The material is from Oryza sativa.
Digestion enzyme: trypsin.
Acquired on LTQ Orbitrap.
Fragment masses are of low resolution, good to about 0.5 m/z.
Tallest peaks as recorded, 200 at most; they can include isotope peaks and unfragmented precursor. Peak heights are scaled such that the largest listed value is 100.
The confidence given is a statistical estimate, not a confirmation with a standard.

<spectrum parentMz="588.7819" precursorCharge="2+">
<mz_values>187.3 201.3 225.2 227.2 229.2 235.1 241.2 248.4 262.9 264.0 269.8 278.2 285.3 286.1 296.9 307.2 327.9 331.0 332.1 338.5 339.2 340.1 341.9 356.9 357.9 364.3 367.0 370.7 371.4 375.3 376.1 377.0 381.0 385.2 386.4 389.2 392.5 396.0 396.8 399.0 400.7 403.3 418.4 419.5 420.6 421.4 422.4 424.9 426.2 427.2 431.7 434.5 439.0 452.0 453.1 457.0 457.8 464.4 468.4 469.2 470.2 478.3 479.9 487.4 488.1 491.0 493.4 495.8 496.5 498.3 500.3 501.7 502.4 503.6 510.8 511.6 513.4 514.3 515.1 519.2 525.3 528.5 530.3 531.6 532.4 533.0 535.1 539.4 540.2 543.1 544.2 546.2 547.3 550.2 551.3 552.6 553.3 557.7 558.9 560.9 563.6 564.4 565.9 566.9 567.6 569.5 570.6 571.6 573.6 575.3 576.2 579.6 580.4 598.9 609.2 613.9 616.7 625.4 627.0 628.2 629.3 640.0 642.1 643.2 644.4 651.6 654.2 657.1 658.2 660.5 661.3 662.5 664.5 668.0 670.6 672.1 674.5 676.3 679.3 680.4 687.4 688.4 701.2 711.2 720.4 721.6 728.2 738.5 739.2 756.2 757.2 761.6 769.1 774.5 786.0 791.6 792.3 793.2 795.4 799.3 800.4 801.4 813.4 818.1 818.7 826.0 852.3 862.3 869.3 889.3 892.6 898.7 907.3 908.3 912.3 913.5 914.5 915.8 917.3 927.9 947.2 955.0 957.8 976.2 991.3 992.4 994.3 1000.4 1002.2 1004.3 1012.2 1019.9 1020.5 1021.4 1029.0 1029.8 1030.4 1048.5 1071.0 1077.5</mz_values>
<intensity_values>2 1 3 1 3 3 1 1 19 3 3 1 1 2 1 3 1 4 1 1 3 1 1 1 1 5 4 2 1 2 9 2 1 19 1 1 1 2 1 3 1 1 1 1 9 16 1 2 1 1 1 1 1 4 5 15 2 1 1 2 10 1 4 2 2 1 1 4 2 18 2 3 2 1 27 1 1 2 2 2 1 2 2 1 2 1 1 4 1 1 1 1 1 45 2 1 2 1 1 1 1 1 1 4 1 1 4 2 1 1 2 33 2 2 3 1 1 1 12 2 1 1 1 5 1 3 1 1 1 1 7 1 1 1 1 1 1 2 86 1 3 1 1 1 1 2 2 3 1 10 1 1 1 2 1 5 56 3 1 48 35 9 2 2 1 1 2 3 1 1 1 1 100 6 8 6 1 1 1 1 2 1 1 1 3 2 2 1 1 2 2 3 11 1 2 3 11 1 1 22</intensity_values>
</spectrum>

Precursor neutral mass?
Using (m/z − 1.00728) × 2, the mass is 1175.549 Da.

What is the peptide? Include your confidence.
VGIDLEEGGC(+57.02)K 0.99

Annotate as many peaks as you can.
307.2 = y2 | 385.2 = b4 | 470.2 = a5 | 498.3 = b5 | 510.8 = y9++ | 550.2 = y5 | 551.3 = y5 13C | 579.6 = p-H2O++ | 609.2 = b6-H2O | 661.3 = y6-H2O | 679.3 = y6 | 680.4 = y6 13C | 756.2 = b7 | 757.2 = b7 13C | 792.3 = y7 | 793.2 = y7 13C | 813.4 = b8 | 852.3 = b9-H2O | 907.3 = y8 | 908.3 = y8 13C | 1020.5 = y9 | 1021.4 = y9 13C | 1030.4 = b10 | 1077.5 = y10

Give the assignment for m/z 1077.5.
Peak at m/z 1077.5, assigned y10: the last 10 residues (GIDLEEGGCK), charge 1+.

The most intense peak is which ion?
m/z 907.3 is assigned as y8, that is, the last 8 residues (DLEEGGCK), charge 1+.

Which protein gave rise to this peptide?
CCT-theta (Os03g0804800, B9F6J9), residues 482 to 492; it is shared, with other genes numbering 1.